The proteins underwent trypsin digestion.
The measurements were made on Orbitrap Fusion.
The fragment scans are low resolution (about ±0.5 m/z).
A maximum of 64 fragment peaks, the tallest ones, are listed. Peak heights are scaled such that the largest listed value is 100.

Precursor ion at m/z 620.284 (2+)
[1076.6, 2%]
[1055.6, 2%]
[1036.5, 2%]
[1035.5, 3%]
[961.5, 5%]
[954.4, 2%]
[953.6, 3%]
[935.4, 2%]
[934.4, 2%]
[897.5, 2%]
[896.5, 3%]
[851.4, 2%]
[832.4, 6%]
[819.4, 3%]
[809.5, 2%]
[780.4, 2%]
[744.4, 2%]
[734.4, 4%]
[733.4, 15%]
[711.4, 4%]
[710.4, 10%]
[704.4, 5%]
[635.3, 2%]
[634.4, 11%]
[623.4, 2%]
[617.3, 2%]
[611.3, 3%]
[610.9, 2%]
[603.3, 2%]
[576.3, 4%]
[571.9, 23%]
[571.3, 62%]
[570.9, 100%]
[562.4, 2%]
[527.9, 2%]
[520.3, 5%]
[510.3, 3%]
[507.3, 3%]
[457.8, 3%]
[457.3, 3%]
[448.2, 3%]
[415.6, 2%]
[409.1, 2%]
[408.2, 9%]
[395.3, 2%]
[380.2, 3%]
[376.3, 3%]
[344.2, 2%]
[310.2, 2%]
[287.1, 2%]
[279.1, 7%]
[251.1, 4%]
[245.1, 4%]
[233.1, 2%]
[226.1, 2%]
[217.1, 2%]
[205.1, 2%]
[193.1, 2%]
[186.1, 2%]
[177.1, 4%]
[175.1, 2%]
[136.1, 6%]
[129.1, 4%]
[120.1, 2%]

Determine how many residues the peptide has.
11 residues.

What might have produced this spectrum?
YDEVVNGSSNR 99%

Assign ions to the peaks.
175.1,y(1)
251.1,a(2)
279.1,b(2)
376.3,y(3)
380.2,a(3)
408.2,b(3)
409.1,b(3) isotope
507.3,b(4)
520.3,y(5)
611.3,precursor-H2O^2
617.3,y(6)-NH3
634.4,y(6)
635.3,y(6) isotope
733.4,y(7)
734.4,y(7) isotope
832.4,y(8)
934.4,b(9)-NH3
961.5,y(9)